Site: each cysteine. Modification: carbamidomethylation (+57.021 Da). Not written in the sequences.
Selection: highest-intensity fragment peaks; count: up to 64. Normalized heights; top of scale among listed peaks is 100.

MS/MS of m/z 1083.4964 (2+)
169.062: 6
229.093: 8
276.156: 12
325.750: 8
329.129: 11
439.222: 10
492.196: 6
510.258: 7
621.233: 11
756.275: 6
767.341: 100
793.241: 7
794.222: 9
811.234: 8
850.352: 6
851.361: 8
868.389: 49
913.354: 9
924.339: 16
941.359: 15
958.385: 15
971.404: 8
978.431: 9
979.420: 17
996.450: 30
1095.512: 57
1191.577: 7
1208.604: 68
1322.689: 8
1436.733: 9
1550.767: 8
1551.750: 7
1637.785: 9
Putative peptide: ANNNDSDNIIVQTPCAYEK (99%)
Mods: only the fixed ones | Calculated mass: 2164.9695 Da | Error: +4.0 ppm | Precursor neutral mass: 2164.978 Da
Interpreted peaks: 169.062 -> b2-NH3 | 229.093 -> int(NN) | 276.156 -> y2 | 329.129 -> int(PCA) | 439.222 -> y3 | 492.196 -> int(PCAY) | 510.258 -> y4 | 621.233 -> int(PCAYE) | 767.341 -> y6 | 851.361 -> y7-NH3 | 868.389 -> y7 | 941.359 -> b9-NH3 | 958.385 -> b9 | 978.431 -> y8-H2O | 979.420 -> y8-NH3 | 996.450 -> y8 | 1095.512 -> y9 | 1191.577 -> y10-NH3 | 1208.604 -> y10 | 1550.767 -> y13 | 1637.785 -> y14

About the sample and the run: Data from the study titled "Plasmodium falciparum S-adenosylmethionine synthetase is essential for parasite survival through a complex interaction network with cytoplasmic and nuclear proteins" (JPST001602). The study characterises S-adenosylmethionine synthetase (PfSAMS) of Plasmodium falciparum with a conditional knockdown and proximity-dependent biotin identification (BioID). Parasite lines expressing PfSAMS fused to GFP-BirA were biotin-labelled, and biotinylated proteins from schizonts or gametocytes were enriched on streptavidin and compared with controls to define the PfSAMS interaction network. The proteins had been digested by trypsin. The technique used to fragment the peptides was HCD.